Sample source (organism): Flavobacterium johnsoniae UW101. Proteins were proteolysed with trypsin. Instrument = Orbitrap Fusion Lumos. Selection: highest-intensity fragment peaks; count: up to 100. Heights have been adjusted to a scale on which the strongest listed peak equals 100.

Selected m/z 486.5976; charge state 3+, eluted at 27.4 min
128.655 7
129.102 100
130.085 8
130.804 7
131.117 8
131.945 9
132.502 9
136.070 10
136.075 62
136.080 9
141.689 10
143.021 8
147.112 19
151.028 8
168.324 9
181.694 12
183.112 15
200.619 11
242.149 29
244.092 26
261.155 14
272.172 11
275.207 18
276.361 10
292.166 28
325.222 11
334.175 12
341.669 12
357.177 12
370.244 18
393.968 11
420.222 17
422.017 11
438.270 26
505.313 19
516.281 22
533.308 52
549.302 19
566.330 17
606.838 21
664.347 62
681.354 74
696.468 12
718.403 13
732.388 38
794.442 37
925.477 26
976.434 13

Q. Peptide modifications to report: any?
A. Negative.

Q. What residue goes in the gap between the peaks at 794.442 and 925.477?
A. The gap comes to 131.035. The residue that fits is methionine (M), residue mass 131.040.

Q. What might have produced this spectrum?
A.
- KAGLYMIDQYKK - 0.99

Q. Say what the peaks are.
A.
m/z 129.102: y1-H2O
m/z 130.085: y1-NH3
m/z 136.075: immonium Y
m/z 147.112: y1
m/z 183.112: b2-NH3
m/z 242.149: internal AGL
m/z 244.092: internal DQ
m/z 275.207: y2
m/z 292.166: internal YK
m/z 334.175: internal GLY
m/z 357.177: internal IDQ
m/z 370.244: b4
m/z 420.222: y10³⁺
m/z 438.270: y3
m/z 505.313: a5
m/z 516.281: b5-NH3
m/z 533.308: b5
m/z 549.302: y4-NH3
m/z 566.330: y4
m/z 664.347: b6
m/z 681.354: y5
m/z 794.442: y6
m/z 925.477: y7